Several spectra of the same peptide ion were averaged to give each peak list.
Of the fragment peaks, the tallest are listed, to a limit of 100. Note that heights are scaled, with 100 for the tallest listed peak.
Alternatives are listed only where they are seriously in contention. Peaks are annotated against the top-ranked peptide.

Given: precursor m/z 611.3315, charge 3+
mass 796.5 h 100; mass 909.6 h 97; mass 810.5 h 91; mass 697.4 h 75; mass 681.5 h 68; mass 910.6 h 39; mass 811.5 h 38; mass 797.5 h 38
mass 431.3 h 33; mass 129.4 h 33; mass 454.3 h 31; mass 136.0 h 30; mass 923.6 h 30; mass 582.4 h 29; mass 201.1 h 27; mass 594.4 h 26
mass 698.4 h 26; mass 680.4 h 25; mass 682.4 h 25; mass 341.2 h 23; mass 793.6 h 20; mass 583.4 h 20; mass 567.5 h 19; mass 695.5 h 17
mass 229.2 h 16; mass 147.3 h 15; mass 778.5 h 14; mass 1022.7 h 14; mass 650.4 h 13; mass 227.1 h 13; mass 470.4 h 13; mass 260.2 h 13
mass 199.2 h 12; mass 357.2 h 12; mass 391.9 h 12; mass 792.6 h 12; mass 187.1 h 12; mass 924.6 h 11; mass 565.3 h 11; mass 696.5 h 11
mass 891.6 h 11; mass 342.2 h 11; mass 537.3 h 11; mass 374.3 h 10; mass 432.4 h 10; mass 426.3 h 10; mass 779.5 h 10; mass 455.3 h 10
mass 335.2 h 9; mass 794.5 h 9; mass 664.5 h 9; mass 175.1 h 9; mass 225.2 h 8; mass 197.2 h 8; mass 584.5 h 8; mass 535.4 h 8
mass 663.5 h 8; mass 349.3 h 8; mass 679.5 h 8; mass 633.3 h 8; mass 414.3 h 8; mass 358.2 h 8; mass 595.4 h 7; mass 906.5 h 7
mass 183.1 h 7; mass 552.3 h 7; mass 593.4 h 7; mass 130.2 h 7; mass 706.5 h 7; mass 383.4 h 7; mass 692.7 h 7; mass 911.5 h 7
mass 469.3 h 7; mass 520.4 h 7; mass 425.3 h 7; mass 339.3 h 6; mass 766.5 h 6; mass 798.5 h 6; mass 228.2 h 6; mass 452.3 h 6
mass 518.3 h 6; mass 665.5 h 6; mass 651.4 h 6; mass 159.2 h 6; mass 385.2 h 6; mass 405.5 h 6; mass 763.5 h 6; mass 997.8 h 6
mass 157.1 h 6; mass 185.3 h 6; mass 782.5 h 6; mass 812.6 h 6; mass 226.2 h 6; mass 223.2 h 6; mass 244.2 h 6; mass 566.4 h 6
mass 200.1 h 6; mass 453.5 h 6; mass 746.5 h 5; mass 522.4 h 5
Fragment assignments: 147.3 y1 | 260.2 y2 | 374.3 y3 | 431.3 y4 | 594.4 y5 | 681.5 y6 | 341.2 y6++ | 796.5 y7 | 909.6 y8 | 1022.7 y9 | 229.2 b2 | 357.2 b3 | 454.3 b4 | 697.4 b6 | 810.5 b7 | 923.6 b8 | 414.3 y4-NH3 | 663.5 y6-H2O | 891.6 y8-H2O | 339.3 b3-H2O | 565.3 b5-H2O | 679.5 b6-H2O | 680.4 b6-NH3 | 792.6 b7-H2O | 906.5 b8-NH3 | 201.1 a2 | 782.5 a7 | 793.6 y14-H2O++ or b7-NH3 | 432.4 y4 iso1 | 595.4 y5 iso1 | 682.4 y6 iso1 | 698.4 b6 iso1 | 797.5 y7 iso1 | 811.5 b7 iso1 | 910.6 y8 iso1 | 924.6 b8 iso1
Suggested sequence: DLKPENLLLDSYGNLK, probability 99%
Mods: none
Formula: C82H134N20O27
Explained intensity: 62%
Backbone bonds with an ion: 13 of 15
Order not fixed by the main ion series: D1-L2, E5-N6

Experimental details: Sampled organism(s): Zea mays. Ion dissociation was performed by HCD. Fragment m/z values are accurate only to about 0.5.